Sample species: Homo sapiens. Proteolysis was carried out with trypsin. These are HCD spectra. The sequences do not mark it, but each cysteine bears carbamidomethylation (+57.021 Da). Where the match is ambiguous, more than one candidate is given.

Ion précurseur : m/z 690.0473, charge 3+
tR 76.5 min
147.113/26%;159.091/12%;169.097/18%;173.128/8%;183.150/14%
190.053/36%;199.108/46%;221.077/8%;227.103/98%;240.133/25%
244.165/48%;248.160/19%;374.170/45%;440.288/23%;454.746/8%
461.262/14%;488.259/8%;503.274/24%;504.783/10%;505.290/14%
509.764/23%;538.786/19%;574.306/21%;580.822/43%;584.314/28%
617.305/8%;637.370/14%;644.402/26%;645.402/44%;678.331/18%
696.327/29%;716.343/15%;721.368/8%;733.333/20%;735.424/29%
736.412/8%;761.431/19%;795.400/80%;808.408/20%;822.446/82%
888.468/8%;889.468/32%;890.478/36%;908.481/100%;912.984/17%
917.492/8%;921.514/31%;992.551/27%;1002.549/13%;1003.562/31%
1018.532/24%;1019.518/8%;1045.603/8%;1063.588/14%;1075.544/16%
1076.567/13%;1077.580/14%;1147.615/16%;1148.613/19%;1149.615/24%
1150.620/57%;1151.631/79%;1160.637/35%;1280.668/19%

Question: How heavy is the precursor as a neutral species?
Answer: Mass (neutral) 2067.120 Da, computed as (m/z − 1.00728) × 3.

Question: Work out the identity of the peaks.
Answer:
* 147.113 = y1
* 169.097 = int PA
* 240.133 = int PAA
* 244.165 = y2
* 440.288 = y4
* 454.746 = b8++
* 461.262 = y9++
* 488.259 = y10-NH3++
* 503.274 = b9++
* 538.786 = b10++
* 574.306 = b11++
* 580.822 = y12++
* 637.370 = y13++
* 696.327 = b6
* 735.424 = y7
* 795.400 = b7
* 822.446 = y8
* 890.478 = b8-H2O
* 908.481 = b8
* 912.984 = b18++
* 921.514 = y9
* 992.551 = y10
* 1063.588 = y11
* 1076.567 = b10
* 1147.615 = b11
* 1148.613 = b11 13C
* 1149.615 = b11 13C2
* 1160.637 = y12

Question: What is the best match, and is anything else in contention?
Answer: [+43.0058]-DISHSIVLPAAVSSAHPVPK
ID confidence: 99%

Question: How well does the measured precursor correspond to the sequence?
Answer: A theoretical m/z of 690.0444 puts the error at +4.2 ppm.

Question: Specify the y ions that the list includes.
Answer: y1, y2, y4, y7, y8, y9, y10, y11, y12 and y13.